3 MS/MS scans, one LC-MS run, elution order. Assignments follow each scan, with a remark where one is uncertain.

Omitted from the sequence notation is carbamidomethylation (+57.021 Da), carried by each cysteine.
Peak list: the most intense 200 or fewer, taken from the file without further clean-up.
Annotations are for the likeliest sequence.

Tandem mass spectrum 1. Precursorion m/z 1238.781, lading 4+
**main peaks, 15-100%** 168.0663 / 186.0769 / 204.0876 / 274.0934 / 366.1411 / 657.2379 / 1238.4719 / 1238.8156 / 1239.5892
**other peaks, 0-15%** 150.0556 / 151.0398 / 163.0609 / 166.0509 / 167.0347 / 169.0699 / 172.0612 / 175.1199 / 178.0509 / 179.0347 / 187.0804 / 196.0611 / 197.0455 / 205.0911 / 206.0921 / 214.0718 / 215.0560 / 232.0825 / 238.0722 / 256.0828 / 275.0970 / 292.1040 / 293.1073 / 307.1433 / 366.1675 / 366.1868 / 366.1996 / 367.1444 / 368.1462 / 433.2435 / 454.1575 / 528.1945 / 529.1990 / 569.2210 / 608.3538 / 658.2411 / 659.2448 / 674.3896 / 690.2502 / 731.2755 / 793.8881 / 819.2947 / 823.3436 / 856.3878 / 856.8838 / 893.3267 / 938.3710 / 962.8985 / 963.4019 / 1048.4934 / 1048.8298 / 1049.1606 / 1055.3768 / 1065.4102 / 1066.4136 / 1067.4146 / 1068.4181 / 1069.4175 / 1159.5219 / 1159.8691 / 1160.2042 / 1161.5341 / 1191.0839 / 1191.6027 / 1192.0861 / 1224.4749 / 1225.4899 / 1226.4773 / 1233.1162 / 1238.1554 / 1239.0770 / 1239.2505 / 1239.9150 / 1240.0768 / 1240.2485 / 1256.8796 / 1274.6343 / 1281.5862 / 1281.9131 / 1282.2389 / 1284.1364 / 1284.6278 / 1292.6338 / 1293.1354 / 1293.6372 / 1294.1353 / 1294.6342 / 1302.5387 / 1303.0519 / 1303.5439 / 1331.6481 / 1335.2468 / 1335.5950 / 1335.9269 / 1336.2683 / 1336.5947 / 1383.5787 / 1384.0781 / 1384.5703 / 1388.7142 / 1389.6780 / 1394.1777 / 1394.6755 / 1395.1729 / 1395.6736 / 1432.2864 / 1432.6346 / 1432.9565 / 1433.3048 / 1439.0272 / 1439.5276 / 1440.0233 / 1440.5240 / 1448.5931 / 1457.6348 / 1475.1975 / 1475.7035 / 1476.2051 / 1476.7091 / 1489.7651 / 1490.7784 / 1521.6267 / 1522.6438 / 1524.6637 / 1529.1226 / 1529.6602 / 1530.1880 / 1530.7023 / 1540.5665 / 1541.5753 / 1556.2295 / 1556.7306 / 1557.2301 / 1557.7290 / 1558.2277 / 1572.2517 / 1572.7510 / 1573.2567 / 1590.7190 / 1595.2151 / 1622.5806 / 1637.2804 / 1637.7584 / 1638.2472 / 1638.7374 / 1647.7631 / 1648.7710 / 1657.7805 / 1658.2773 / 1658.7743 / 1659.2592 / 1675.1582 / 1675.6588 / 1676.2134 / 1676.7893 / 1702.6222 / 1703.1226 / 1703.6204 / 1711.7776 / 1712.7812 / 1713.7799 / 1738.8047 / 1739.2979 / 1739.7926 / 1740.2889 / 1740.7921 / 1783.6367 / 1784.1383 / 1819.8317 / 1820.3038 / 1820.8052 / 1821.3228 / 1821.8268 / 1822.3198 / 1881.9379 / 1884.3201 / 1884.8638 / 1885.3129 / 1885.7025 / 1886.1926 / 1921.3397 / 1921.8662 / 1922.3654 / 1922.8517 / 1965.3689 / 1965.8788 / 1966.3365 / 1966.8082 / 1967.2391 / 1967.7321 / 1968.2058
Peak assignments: nothing assigned
Putative IDs: no peptide assigned

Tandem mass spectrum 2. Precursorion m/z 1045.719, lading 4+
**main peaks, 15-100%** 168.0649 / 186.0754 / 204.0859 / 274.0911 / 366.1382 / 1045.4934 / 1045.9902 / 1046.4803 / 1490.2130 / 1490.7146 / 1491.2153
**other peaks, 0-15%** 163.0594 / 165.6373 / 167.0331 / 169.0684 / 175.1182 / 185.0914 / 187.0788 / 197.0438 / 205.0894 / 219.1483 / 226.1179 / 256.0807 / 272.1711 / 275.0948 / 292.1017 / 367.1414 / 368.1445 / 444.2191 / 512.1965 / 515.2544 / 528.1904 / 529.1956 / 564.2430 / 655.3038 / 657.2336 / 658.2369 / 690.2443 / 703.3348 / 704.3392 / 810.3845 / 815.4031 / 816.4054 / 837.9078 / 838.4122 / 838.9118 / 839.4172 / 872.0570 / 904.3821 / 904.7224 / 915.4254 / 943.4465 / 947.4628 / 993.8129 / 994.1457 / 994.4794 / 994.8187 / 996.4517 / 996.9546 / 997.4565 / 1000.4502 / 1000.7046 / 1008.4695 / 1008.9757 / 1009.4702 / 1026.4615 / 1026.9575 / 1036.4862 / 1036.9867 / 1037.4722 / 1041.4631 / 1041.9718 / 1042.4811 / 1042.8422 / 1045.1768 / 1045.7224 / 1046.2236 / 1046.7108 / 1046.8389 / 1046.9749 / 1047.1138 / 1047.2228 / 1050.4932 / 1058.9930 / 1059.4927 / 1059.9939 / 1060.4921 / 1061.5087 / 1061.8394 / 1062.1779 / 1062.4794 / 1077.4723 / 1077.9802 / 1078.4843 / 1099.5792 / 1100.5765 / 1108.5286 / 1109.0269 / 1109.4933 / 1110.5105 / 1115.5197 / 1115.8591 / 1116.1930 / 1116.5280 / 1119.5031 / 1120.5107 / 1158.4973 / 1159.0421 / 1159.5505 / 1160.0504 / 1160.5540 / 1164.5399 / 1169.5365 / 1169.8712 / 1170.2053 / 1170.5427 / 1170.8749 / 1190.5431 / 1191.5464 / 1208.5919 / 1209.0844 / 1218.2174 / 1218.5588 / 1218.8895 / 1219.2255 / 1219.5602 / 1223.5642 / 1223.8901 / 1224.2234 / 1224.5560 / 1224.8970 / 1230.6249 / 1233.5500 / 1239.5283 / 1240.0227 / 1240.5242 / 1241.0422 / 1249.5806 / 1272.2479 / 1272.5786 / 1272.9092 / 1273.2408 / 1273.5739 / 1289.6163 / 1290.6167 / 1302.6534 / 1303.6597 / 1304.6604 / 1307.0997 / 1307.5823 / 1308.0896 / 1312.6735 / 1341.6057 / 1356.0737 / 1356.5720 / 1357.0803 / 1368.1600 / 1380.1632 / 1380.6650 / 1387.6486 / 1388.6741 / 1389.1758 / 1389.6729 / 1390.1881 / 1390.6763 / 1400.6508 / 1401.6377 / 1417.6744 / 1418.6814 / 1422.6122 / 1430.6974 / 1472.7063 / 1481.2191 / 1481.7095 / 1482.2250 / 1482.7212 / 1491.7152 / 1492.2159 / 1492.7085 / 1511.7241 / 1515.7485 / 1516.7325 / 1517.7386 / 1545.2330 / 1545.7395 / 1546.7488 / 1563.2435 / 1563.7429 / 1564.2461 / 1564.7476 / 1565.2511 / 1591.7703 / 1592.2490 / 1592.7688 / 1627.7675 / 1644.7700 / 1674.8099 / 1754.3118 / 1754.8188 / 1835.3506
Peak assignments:
oxonium HexNAc-2H2O: 168.0649
oxonium HexNAc-2H2O M+1: 169.0684
y1: 175.1182
oxonium HexNAc-H2O: 186.0754
oxonium HexNAc-H2O M+1: 187.0788
oxonium HexNAc: 204.0859
oxonium HexNAc M+1: 205.0894
a2: 219.1483
oxonium HexHexNAc: 366.1382
oxonium HexHexNAc M+1: 367.1414
oxonium HexHexNAc M+2: 368.1445
oxonium HexHexNAcFuc: 512.1965
oxonium Hex2HexNAc: 528.1904
oxonium Hex2HexNAc M+1: 529.1956
y14++: 837.9078
y14++ M+1: 838.4122
y14++ M+2: 838.9118
y14++ M+3: 839.4172
Y1+++: 993.8129
Y1+++ M+1: 994.1457
Y1+++ M+2: 994.4794
Y1+++ M+3: 994.8187
y17++: 1008.4695
y17++ M+1: 1008.9757
y17++ M+2: 1009.4702
precursor++++: 1045.7224
y18++: 1058.9930
y18++ M+1: 1059.4927
y18++ M+2: 1059.9939
y18++ M+3: 1060.4921
Y2+++: 1061.5087
Y2+++ M+1: 1061.8394
Y2+++ M+2: 1062.1779
y19++: 1108.5286
y19++ M+1: 1109.0269
Y3+++: 1115.5197
Y3+++ M+1: 1115.8591
Y3+++ M+2: 1116.1930
Y3+++ M+3: 1116.5280
y20++: 1159.0421
y20++ M+1: 1159.5505
y20++ M+2: 1160.0504
y20++ M+3: 1160.5540
Y4+++: 1169.5365
Y4+++ M+1: 1169.8712
Y4+++ M+2: 1170.2053
Y4+++ M+3: 1170.5427
y21++: 1208.5919
y21++ M+1: 1209.0844
Y5+++: 1223.5642
Y5+++ M+1: 1223.8901
Y5+++ M+2: 1224.2234
Y5+++ M+3: 1224.5560
y11: 1230.6249
Y0++: 1388.6741
Y0++ M+1: 1389.1758
Y0++ M+2: 1389.6729
Y1++: 1490.2130
Y1++ M+1: 1490.7146
Y1++ M+2: 1491.2153
Y1++ M+3: 1491.7152
Y1+Fuc++: 1563.2435
Y1+Fuc++ M+1: 1563.7429
Y1+Fuc++ M+2: 1564.2461
Y1+Fuc++ M+3: 1564.7476
y14: 1674.8099
Putative IDs: {"FVNVTVTPEDQCRPNNVCTGVLTR, glycosylated (about 1404 Da of glycan, composition uncertain)": "90%"}

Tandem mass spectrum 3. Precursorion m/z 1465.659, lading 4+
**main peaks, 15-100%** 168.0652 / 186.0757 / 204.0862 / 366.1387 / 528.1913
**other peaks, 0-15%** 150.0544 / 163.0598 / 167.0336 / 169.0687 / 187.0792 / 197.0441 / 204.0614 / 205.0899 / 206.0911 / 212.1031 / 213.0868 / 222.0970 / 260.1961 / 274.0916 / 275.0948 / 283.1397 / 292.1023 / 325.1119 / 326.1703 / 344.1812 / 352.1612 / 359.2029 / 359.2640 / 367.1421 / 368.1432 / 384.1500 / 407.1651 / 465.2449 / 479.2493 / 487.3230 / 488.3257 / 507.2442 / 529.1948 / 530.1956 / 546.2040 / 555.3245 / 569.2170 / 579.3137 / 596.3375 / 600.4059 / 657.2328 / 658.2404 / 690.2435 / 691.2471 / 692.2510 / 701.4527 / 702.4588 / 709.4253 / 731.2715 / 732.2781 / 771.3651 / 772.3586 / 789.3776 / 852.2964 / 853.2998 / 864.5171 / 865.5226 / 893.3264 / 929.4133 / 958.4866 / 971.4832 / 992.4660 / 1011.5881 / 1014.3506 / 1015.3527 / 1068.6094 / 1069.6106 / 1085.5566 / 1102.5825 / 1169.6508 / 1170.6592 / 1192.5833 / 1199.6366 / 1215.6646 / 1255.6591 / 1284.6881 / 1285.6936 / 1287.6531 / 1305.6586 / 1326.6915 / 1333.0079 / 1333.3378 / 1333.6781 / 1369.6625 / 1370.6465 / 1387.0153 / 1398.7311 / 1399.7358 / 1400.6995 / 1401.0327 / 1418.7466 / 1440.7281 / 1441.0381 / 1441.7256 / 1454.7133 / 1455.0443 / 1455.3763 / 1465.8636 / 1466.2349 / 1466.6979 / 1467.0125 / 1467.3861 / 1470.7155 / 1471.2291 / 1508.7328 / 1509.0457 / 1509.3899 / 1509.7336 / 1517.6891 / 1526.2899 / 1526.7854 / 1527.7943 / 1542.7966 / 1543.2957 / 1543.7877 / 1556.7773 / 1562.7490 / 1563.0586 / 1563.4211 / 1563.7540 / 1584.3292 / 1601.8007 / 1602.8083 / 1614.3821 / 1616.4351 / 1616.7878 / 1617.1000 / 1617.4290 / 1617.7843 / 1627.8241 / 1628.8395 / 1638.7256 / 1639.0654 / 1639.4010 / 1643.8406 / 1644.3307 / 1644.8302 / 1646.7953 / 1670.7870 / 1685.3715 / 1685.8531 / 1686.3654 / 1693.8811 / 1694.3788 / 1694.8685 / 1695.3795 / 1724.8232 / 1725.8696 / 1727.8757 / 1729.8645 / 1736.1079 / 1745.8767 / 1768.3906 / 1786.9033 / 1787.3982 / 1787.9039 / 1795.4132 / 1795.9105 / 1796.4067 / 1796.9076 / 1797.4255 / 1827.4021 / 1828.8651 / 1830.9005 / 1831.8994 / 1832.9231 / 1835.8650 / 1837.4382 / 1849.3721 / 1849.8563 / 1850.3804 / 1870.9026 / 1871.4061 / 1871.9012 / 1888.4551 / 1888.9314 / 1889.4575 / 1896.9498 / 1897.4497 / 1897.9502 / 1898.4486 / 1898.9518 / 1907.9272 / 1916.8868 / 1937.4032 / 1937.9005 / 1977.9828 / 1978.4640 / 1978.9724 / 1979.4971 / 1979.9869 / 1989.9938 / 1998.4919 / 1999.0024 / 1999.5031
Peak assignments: nothing assigned
Putative IDs: unknown

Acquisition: Cleaved with trypsin. Which fragmentation method? HCD.